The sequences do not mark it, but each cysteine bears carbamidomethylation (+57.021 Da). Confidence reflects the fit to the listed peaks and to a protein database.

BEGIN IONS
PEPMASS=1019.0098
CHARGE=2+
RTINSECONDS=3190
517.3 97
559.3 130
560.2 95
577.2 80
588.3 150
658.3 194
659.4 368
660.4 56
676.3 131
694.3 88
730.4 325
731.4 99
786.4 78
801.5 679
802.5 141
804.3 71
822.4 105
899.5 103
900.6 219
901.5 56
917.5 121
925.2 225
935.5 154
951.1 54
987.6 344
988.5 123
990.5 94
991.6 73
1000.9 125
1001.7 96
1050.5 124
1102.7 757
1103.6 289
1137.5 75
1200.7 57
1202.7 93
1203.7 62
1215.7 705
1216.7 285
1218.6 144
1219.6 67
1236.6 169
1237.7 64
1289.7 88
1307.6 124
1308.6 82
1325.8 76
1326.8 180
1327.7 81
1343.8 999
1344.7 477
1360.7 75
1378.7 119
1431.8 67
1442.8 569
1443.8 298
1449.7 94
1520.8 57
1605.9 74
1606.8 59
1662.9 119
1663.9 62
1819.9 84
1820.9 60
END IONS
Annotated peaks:
  517.3 y5
  588.3 y6
  659.4 y7
  730.4 y8
  801.5 y9
  900.6 y10
  987.6 y11
  1102.7 y12
  1215.7 y13
  1343.8 y14
  1442.8 y15
  1605.9 y16
  1662.9 y17
  925.2 y19++
  694.3 b7
  822.4 b8
  935.5 b9
  1050.5 b10
  1137.5 b11
  1236.6 b12
  1307.6 b13
  1378.7 b14
  1449.7 b15
  1520.8 b16
  1819.9 b19
  1325.8 y14-H2O
  1326.8 y14-NH3
  577.2 b6-H2O
  676.3 b7-H2O
  804.3 b8-H2O
  917.5 b9-H2O
  1218.6 b12-H2O
  1289.7 b13-H2O
  1360.7 b14-H2O
  1431.8 b15-H2O
  660.4 y7 iso1
  731.4 y8 iso1
  802.5 y9 iso1
  901.5 y10 iso1
  988.5 y11 iso1
  1103.6 y12 iso1
  1216.7 y13 iso1
  1237.7 b12 iso1
  1308.6 b13 iso1
  1327.7 y14-NH3 iso1
  1344.7 y14 iso1
  1443.8 y15 iso1
  1606.8 y16 iso1
  1663.9 y17 iso1
  1820.9 b19 iso1
First choice: STGEGYVQLDSVAAAADAIAK
ID confidence: 0.99
Modified residues: none | Formula: C87H141N23O33 | Monoisotopic mass: 2036.0062 Da | Backbone bonds with an ion: 15 of 20 | Protein: RRM domain-containing protein (CHLRE_14g628100v5, A0A2K3CYH8) | Residues: 63-83 | Taxon: Chlamydomonas reinhardtii | Measured neutral mass: 2036.005 Da | Order taken from the database: S1-T2, G3-E4, D17-I19, A20-K21

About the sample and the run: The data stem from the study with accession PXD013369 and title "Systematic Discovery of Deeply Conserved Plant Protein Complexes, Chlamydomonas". Organism(s): Chlamydomonas reinhardtii. Sample details: run type: fraction series; material: whole cells; fraction: 50. The enzyme used for digestion was trypsin. Fragmentation was carried out by CID. MS2 resolution: low (0.5 m/z tolerance).